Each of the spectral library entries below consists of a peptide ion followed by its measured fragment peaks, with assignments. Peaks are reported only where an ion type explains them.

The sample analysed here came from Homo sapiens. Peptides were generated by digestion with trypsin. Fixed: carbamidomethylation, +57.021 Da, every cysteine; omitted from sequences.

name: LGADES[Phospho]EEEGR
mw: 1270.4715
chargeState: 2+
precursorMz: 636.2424
peak_mz: [344.648, 357.178, 361.180, 490.223, 502.195, 515.666, 530.717, 551.189, 579.703, 587.252, 587.756, 627.232, 786.269, 817.329, 932.355, 1030.341, 1060.428, 1101.380, 1158.408]
I: [18, 16, 14, 33, 17, 21, 16, 24, 36, 79, 100, 17, 27, 40, 33, 45, 8, 10, 22]
annotation: ["y6-H3PO4++", "b4", "y3", "y4", "y9-H3PO4++", "y8++", "y10-H3PO4++", "y9++", "y10++", "p-H3PO4++", "p-H3PO4++ iso1", "p-H2O++", "y6", "y7-H3PO4", "y8-H3PO4", "y8", "y10-H3PO4", "y9", "y10"]
Est. probability: 0.99

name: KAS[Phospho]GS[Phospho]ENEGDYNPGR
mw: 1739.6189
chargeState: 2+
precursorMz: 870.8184
peak_mz: [329.195, 367.136, 426.202, 443.236, 493.175, 606.292, 622.224, 757.789, 778.343, 806.780, 821.830, 822.329, 862.296, 865.323, 1021.426, 1219.491]
I: [5, 5, 5, 5, 3, 5, 4, 3, 4, 5, 62, 100, 9, 3, 3, 5]
annotation: ["y3", "b3", "y4-NH3", "y4", "b5-H3PO4", "y5", "b6-H3PO4", "y14-H3PO4++", "y7", "y14++", "p-H3PO4++", "p-H3PO4++ iso1", "p-NH3++", "b8-H3PO4", "y9", "y11-H3PO4"]
Est. probability: 0.99

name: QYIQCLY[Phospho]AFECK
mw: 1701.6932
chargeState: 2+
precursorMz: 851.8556
peak_mz: [307.146, 388.186, 405.207, 436.188, 515.256, 516.242, 517.151, 533.277, 583.250, 640.738, 641.248, 649.750, 706.293, 706.795, 842.849, 843.334, 897.327, 1010.405, 1032.404, 1153.407, 1170.436, 1281.475, 1298.495]
I: [13, 27, 21, 11, 14, 12, 12, 9, 34, 14, 16, 74, 14, 15, 100, 51, 78, 24, 19, 14, 18, 36, 26]
annotation: ["y2", "b3-NH3", "b3", "y3", "b4-H2O", "b4-NH3", "CLY[Phospho] internal", "b4", "y4", "y9-H2O++", "y9-NH3++", "y9++", "y10++", "y10++ iso1", "p-H2O++", "p-NH3++", "y6", "y7", "b7-NH3", "y8-NH3", "y8", "y9-NH3", "y9"]
Est. probability: 0.99

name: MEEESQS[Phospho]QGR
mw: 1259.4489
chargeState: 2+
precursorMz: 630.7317
peak_mz: [233.093, 343.165, 372.117, 390.130, 500.685, 516.224, 519.168, 527.197, 557.290, 581.744, 621.726, 622.219, 644.310, 742.289, 773.356, 871.323, 902.396, 982.360, 1000.373, 1031.431, 1111.393]
I: [10, 11, 9, 47, 14, 13, 20, 33, 10, 78, 36, 47, 25, 64, 15, 28, 17, 13, 100, 14, 10]
annotation: ["a2", "y3-NH3", "b3-H2O", "b3", "y8++", "y9-H3PO4++", "b4", "y4", "y5-H3PO4", "p-H3PO4++", "p-H2O++", "p-NH3++", "y6-H3PO4", "y6", "y7-H3PO4", "y7", "y8-H3PO4", "y8-H2O", "y8", "y9-H3PO4", "y9-H2O"]
Est. probability: 0.98